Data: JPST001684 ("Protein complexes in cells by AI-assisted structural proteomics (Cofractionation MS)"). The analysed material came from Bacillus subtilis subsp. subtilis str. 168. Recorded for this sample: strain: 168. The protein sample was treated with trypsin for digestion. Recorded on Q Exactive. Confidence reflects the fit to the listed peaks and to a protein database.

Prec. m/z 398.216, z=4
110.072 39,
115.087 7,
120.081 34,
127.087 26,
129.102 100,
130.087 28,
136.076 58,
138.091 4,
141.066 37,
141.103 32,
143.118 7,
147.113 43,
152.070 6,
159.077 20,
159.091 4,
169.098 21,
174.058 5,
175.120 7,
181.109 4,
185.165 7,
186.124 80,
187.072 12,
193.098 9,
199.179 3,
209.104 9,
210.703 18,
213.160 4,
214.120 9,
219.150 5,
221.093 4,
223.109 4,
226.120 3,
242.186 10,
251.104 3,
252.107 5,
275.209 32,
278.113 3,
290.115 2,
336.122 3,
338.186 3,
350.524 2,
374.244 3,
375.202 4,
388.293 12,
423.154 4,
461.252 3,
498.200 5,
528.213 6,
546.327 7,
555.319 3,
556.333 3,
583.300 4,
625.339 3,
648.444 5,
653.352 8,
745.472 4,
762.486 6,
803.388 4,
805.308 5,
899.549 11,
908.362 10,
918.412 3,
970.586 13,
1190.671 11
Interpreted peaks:
- 147.11: y1 +K
- 275.21: y2 +K
- 388.29: y3 +I
- 648.44: y5 +FL
- 762.49: y6 +N
- 899.55: y7 +H
- 970.59: y8 +A
- 1190.67: y10 +GY
- 653.35: y11 2+ +D
- 214.12: b2 +NV
- 129.10: y1-H2O
- 130.09: y1-NH3
- 186.12: a2
- 159.08: internal-AD-CO
- 181.11: internal-AH-CO
- 187.07: internal-AD
- 193.10: internal-GY-CO
- 209.10: internal-AH
- 221.09: internal-GY
- 242.19: internal-IK
- 252.11: internal-HN
- 336.12: internal-DGY
- 374.24: internal-FLI
- 375.20: internal-NFL
- 110.07: immonium H
- 120.08: immonium F
- 136.08: immonium Y
Top candidate: NVADGYAHNFLIKK - 0.99
Modified residues: none | Bond coverage: 10 of 13 | Residues whose order the peaks leave open: N1-V2, G5-Y6, F10-L11